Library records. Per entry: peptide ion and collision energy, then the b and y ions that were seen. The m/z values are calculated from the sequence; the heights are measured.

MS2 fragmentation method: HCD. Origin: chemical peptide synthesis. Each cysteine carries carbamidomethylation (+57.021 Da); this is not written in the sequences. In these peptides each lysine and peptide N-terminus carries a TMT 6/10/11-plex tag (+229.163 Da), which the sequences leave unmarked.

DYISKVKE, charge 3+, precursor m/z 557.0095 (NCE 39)
345.197 ... 100 <b1>, 662.916 ... 65 <y7^2>, 508.260 ... 51 <b2>, 505.318 ... 48 <y2>, 524.842 ... 35 <y5^2>, 621.345 ... 33 <b3>, 604.387 ... 32 <y3>, 533.321 ... 29 <b5^2>, 581.384 ... 28 <y6^2>, 582.855 ... 21 <b6^2>,
708.377 ... 12 <b4>, 1048.677 ... 7 <y5>

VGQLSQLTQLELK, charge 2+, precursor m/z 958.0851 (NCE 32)
376.276 ... 100 <y1>, 489.360 ... 86 <y2>, 514.319 ... 71 <b3>, 329.239 ... 57 <b1>, 618.402 ... 57 <y3>, 627.403 ... 57 <b4>, 842.493 ... 57 <b6>, 960.593 ... 57 <y6>, 1288.767 ... 57 <y9>, 731.486 ... 43 <y4>,
955.577 ... 43 <b7>, 1073.677 ... 43 <y7>, 1184.684 ... 43 <b9>, 1426.810 ... 43 <b11>, 1586.932 ... 43 <y12>, 714.435 ... 29 <b5>, 859.545 ... 29 <y5>, 1056.625 ... 29 <b8>, 1297.768 ... 29 <b10>, 1401.851 ... 29 <y10>,
1539.894 ... 29 <b12>, 386.260 ... 14 <b2>, 1201.735 ... 14 <y8>

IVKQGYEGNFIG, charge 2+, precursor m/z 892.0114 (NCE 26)
854.495 ... 100 <b11^2>, 797.953 ... 98 <b10^2>, 724.419 ... 37 <b9^2>, 638.887 ... 18 <b7^2>, 343.254 ... 5 <b1>, 574.366 ... 4 <b6^2>, 667.398 ... 4 <b8^2>, 1440.768 ... 4 <y11>, 442.323 ... 3 <b2>, 799.581 ... 3 <b3>,
927.639 ... 3 <b4>, 1147.724 ... 3 <b6>, 1341.700 ... 3 <y10>, 1276.767 ... 2 <b7>, 1447.831 ... 2 <b9>, 984.442 ... 1 <y9>, 984.661 ... 1 <b5>

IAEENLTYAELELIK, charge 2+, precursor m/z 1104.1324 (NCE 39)
376.276 ... 100 <y1>, 343.254 ... 61 <b1>, 786.419 ... 41 <b5>, 489.360 ... 39 <y2>, 543.334 ... 38 <b3>, 414.291 ... 35 <b2>, 602.444 ... 33 <y3>, 672.377 ... 28 <b4>, 899.504 ... 23 <b6>, 1000.551 ... 20 <b7>,
731.486 ... 15 <y4>, 844.570 ... 14 <y5>, 1044.650 ... 9 <y7>, 1234.652 ... 9 <b9>, 973.613 ... 8 <y6>, 1363.694 ... 8 <b10>, 1163.615 ... 7 <b8>, 1207.714 ... 6 <y8>, 1308.761 ... 6 <y9>, 1476.778 ... 2 <b11>,
1605.821 ... 2 <b12>, 1421.845 ... 1 <y10>

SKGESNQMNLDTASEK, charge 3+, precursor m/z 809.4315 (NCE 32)
717.874 ... 100 <b9^2>, 831.930 ... 85 <b11^2>, 595.333 ... 70 <b7^2>, 879.462 ... 56 <y6>, 660.853 ... 50 <b8^2>, 764.435 ... 50 <y5>, 592.350 ... 44 <y3>, 774.416 ... 43 <b10^2>, 663.387 ... 33 <y4>, 1106.589 ... 26 <y8>,
376.276 ... 24 <y1>, 992.546 ... 23 <y7>, 882.454 ... 20 <b12^2>, 531.303 ... 17 <b6^2>, 917.972 ... 15 <b13^2>, 505.318 ... 14 <y2>, 430.766 ... 12 <b4^2>, 1237.630 ... 11 <y9>, 1061.599 ... 8 <b6>, 1189.658 ... 7 <b7>,
1026.009 ... 6 <b15^2>, 474.282 ... 5 <b5^2>, 961.488 ... 5 <b14^2>, 1320.698 ... 5 <b8>, 1055.546 ... 4 <y15^2>, 1434.741 ... 4 <b9>, 366.244 ... 2 <b3^2>, 947.556 ... 2 <b5>, 317.202 ... 1 <b1>, 337.734 ... 1 <b2^2>,
1566.763 ... 1 <y12>, 1662.852 ... 1 <b11>

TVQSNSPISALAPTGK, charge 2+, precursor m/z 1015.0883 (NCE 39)
631.398 ... 100 <y4>, 702.435 ... 37 <y5>, 331.218 ... 31 <b1>, 846.452 ... 30 <b6>, 430.286 ... 28 <b2>, 558.345 ... 27 <b3>, 759.420 ... 24 <b5>, 433.297 ... 22 <y2>, 376.276 ... 13 <y1>, 645.377 ... 13 <b4>,
1214.658 ... 12 <b10>, 815.519 ... 11 <y6>, 973.588 ... 11 <y8>, 1327.742 ... 9 <b11>, 1143.621 ... 8 <b9>, 1183.725 ... 8 <y10>, 1056.589 ... 7 <b8>, 1398.779 ... 7 <b12>, 534.345 ... 6 <y3>, 886.556 ... 6 <y7>,
1270.757 ... 3 <y11>, 1471.832 ... 2 <y13>, 800.449 ... 1 <y14^2>, 943.505 ... 1 <b7>, 1384.800 ... 1 <y12>

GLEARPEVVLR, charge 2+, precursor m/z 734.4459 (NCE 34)
175.119 ... 100 <y1>, 712.435 ... 39 <y6>, 529.318 ... 35 <b3>, 486.340 ... 33 <y4>, 1293.773 ... 29 <b10>, 470.290 ... 27 <y8^2>, 647.390 ... 21 <b10^2>, 982.552 ... 18 <b7>, 756.457 ... 17 <b5>, 590.848 ... 15 <b9^2>,
939.573 ... 15 <y8>, 591.354 ... 12 <y10^2>, 288.203 ... 9 <y2>, 400.276 ... 9 <b2>, 600.355 ... 8 <b4>, 287.192 ... 6 <b1>, 1180.689 ... 6 <b9>, 491.780 ... 5 <b7^2>, 1081.620 ... 3 <b8>

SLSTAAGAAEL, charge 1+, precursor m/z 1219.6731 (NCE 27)
888.499 ... 100 <b8>, 1088.578 ... 87 <b10>, 760.440 ... 85 <b6>, 959.536 ... 75 <b9>, 689.403 ... 72 <b5>, 817.462 ... 43 <b7>, 618.366 ... 38 <b4>, 517.318 ... 21 <b3>, 430.286 ... 20 <b2>, 317.202 ... 8 <b1>,
531.277 ... 2 <y6>, 703.362 ... 2 <y8>, 790.394 ... 2 <y9>, 903.478 ... 2 <y10>

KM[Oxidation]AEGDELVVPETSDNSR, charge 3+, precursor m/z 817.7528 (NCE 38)
905.396 ... 100 <y8>, 618.321 ... 61 <b7^2>, 674.863 ... 44 <b8^2>, 376.194 ... 39 <y3>, 553.799 ... 32 <b6^2>, 679.301 ... 28 <y6>, 1004.464 ... 25 <y9>, 724.397 ... 19 <b9^2>, 175.119 ... 13 <y1>, 1103.533 ... 13 <y10>,
453.202 ... 12 <y8^2>, 808.343 ... 12 <y7>, 578.253 ... 5 <y5>, 587.428 ... 5 <b1>, 262.151 ... 4 <y2>, 467.775 ... 4 <b4^2>, 1216.617 ... 4 <y11>, 294.218 ... 3 <b1^2>, 1235.634 ... 3 <b7>, 491.221 ... 2 <y4>,
496.286 ... 2 <b5^2>, 773.931 ... 2 <b10^2>, 1345.659 ... 2 <y12>, 1348.718 ... 2 <b8>, 367.735 ... 1 <b2^2>, 1106.592 ... 1 <b6>

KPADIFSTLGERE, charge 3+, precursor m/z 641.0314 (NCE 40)
435.776 ... 100 <b4^2>, 1334.659 ... 19 <y12>, 1051.542 ... 18 <y9>, 492.318 ... 16 <b5^2>, 791.389 ... 15 <y7>, 294.218 ... 14 <b1^2>, 565.852 ... 12 <b6^2>, 938.458 ... 11 <y8>, 304.162 ... 10 <y2>, 587.428 ... 10 <b1>,
609.368 ... 10 <b7^2>, 870.545 ... 7 <b4>, 490.226 ... 6 <y4>, 603.310 ... 6 <y5>, 704.357 ... 6 <y6>, 659.892 ... 5 <b8^2>, 716.434 ... 5 <b9^2>, 378.263 ... 4 <b3^2>, 1166.569 ... 4 <y10>, 148.060 ... 3 <y1>,
744.945 ... 3 <b10^2>, 342.744 ... 2 <b2^2>, 983.629 ... 2 <b5>, 1237.606 ... 2 <y11>, 433.204 ... 1 <y3>